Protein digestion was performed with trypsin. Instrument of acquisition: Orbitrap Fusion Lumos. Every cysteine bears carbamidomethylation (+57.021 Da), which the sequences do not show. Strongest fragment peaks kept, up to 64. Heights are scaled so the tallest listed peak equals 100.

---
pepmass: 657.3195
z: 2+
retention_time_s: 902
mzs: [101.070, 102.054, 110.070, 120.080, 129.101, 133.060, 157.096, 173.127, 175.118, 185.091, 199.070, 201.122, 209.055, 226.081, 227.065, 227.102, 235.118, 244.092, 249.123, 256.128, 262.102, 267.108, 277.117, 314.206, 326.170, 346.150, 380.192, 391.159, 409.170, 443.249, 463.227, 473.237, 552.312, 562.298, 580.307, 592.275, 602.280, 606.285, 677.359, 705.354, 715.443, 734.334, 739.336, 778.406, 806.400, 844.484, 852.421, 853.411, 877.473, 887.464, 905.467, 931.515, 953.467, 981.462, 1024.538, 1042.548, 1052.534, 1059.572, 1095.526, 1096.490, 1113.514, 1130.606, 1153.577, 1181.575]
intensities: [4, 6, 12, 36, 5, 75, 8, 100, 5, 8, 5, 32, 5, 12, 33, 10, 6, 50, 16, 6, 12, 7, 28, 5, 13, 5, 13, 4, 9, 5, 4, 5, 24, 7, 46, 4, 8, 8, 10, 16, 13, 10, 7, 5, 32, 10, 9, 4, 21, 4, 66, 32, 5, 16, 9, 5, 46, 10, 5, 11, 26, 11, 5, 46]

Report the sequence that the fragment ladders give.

Taking the precursor at m/z 657.3195 with its charge of 2+, we get a neutral mass of 1312.624 Da.

y series read C-terminus first; origin at water plus a proton (19.018):
y1 133.060: +114.042 = N
y2 262.102: +129.042 = E
y3 409.170: +147.068 = F
y(n) 734.334: +325.164 = a gap, left open
y(n) 1113.514: +379.180 = a gap, left open
Final y -> MH+: 200.12 = a gap that fits L/I + S, or T + V (order open)

b series, reading in from the N-terminus, initial value a proton (1.007):
b2 201.122: +200.115 = a gap that fits L/I + S, or T + V (order open)
b3 314.206: +113.084 = L/I
b4 443.249: +129.043 = E
b5 580.307: +137.058 = H
b6 677.359: +97.052 = P
b7 806.400: +129.041 = E
b8 905.467: +99.067 = V
b9 1052.534: +147.067 = F
b10 1181.575: +129.041 = E
MH+ minus water minus the last b ion: 114.05 = N

Result: [200.115]LEHPEVFEN, incomplete where a mass is shown. Leu and Ile weigh the same, so both are written L.

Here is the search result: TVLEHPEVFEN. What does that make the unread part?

TV weighs 200.116, for the gap of 200.115.
The whole peptide comes to 1312.630 Da, against 1312.624 measured.

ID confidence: 0.99
Identified fragments:
133.060,y_1
262.102,y_2
409.170,y_3
734.334,y_6
1113.514,y_9
201.122,b_2
314.206,b_3
443.249,b_4
580.307,b_5
677.359,b_6
806.400,b_7
905.467,b_8
1052.534,b_9
1181.575,b_10
244.092,y_2-H2O
391.159,y_3-H2O
1096.490,y_9-NH3
562.298,b_5-H2O
887.464,b_8-H2O
173.127,a_2
552.312,a_5
778.406,a_7
877.473,a_8
1024.538,a_9
1153.577,a_10
227.102,internal PE
235.118,internal HP
249.123,internal FE-CO
267.108,internal EH
277.117,internal FE
326.170,internal PEV
380.192,internal LEH
463.227,internal HPEV
473.237,internal PEVF
602.280,internal PEVFE
102.054,Imm-E
110.070,Imm-H
120.080,Imm-F